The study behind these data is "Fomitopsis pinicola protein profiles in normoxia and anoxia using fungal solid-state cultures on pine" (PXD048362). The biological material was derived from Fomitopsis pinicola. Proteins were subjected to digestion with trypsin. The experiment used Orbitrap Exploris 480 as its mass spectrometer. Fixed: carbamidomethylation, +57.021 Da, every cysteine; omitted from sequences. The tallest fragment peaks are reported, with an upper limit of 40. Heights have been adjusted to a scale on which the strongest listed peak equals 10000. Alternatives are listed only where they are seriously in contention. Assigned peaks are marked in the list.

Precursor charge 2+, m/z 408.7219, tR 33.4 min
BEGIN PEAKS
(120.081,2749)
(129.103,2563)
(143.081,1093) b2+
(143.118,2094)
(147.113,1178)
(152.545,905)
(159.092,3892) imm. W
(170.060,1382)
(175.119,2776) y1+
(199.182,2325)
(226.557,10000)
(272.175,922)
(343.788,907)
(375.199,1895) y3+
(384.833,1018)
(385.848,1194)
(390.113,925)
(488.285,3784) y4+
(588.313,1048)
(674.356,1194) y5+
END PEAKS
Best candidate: AAWLAER
Confidence: 0.95
Chemical formula: C37H57N11O10
Monoisotopic mass: 815.4290 Da
Share of listed intensity explained: 33%
Precursor neutral mass: 815.429 Da
Order not shown by the fragments: A5-E6